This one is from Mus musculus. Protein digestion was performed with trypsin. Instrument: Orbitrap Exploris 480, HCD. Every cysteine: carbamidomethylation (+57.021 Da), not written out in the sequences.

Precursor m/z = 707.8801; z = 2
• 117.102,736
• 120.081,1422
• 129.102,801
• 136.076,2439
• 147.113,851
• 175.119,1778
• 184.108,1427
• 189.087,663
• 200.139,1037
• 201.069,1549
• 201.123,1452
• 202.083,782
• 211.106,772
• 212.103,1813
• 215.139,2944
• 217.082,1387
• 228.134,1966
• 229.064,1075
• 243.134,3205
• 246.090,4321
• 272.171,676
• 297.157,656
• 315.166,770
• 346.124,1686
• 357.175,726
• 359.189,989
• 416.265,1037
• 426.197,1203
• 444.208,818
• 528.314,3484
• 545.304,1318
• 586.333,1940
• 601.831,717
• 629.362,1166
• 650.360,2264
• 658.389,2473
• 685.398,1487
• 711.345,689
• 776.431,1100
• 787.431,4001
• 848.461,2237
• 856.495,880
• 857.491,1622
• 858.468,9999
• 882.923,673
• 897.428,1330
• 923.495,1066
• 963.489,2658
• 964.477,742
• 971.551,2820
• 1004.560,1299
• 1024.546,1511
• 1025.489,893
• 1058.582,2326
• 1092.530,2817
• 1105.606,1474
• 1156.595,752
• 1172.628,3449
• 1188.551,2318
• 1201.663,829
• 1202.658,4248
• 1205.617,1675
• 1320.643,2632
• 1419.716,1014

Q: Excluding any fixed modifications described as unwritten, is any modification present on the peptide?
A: No modifications to list.

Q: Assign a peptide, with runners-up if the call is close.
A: LENSLAELEQLR
Confidence: confident, 99%

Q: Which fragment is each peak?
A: {"y(1)": 175.119, "a(2)": 215.139, "b(2)": 243.134, "internal-NSL-H2O": 297.157, "internal-NSL": 315.166, "b(3)": 357.175, "y(3)": 416.265, "b(4)-H2O": 426.197, "b(4)": 444.208, "y(4)": 545.304, "y(5)": 658.389, "y(6)": 787.431, "y(7)": 858.468, "y(8)": 971.551, "y(9)": 1058.582, "y(10)": 1172.628}
Further peaks fit a co-eluting peptide: MNLSEEVDLEDYVARPDK, charge 3, m/z 708.34; its peaks: y(1) 147.113, b(2) 246.090, y(5) 586.333, y(6) 685.398, y(7) 848.461, y(8) 963.489, y(9) 1092.530, y(10) 1205.617, y(11) 1320.643, y(12) 1419.716